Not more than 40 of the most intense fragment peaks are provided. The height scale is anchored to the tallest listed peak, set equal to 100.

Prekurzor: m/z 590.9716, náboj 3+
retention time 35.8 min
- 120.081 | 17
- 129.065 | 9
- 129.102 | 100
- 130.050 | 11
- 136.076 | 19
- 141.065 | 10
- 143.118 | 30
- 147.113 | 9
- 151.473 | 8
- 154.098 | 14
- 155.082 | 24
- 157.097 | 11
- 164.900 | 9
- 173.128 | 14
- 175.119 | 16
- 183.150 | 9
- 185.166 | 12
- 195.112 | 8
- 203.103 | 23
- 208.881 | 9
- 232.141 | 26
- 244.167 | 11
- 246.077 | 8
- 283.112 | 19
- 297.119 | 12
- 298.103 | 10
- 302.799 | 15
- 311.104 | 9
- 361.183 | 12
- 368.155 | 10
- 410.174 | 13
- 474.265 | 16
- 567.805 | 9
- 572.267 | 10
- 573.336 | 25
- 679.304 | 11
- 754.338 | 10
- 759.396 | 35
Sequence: QADAAKEGLQGEVIEGR
Est. probability: 90%
Chemical formula: C73H123N23O28 | Precursor mass error: +1.2 ppm | Bond coverage: 6 of 16 | Observed mass: 1769.893 Da | Cleavage: one end was not made by the enzyme
Identified fragments:
* 175.119 = y1
* 232.141 = y2
* 361.183 = y3
* 474.265 = y4
* 573.336 = y5
* 759.396 = y7
* 297.119 = b3-H2O
* 298.103 = b3-NH3
* 368.155 = b4-H2O
* 754.338 = b8-NH3

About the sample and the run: Experimental condition: material: conidial surface peptides (trypsin shaving); medium: potato dextrose agar. Enzyme: trypsin. Tandem mass spectra were obtained on Q Exactive HF.